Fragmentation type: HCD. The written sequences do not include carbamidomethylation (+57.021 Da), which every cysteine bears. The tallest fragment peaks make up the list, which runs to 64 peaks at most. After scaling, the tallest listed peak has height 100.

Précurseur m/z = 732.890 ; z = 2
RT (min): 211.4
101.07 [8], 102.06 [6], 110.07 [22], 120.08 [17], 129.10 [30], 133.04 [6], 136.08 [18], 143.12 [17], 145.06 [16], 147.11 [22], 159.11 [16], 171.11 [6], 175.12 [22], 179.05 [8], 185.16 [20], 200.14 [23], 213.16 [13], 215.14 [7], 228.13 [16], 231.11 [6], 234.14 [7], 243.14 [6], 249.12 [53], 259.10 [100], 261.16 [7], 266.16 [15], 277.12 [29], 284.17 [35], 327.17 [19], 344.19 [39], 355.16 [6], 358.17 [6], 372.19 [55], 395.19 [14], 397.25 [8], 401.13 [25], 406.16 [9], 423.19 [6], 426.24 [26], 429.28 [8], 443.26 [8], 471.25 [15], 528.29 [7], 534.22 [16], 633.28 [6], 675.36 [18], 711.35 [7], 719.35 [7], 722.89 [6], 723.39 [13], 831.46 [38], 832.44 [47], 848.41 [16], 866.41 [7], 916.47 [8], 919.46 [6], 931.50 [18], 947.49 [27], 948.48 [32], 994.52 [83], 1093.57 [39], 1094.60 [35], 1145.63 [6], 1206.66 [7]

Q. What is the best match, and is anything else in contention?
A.
* SGNIVYGVFMLHK	99%

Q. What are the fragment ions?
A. 147.11 = y1; 284.17 = y2; 397.25 = y3; 528.29 = y4; 675.36 = y5; 831.46 = y7; 994.52 = y8; 1093.57 = y9; 1206.66 = y10; 145.06 = b2; 259.10 = b3; 372.19 = b4; 471.25 = b5; 129.10 = y1-18; 266.16 = y2-18; 355.16 = b4-17; 919.46 = b9-18; 231.11 = a3; 344.19 = a4; 443.26 = a5; 185.16 = internal-IV-28; 200.14 = internal-NI-28; 213.16 = internal-IV; 228.13 = internal-NI; 110.07 = H immonium; 120.08 = F immonium; 136.08 = Y immonium

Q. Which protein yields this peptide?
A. Gamma-interferon-inducible protein 16 (IFI16, Q16666), residues 312 to 324.

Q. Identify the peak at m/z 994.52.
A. The peak at m/z 994.52 is the ion y8, which here means the last 8 residues (YGVFMLHK), charge 1+.

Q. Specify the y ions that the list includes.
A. y1, y2, y3, y4, y5, y7, y8, y9 and y10.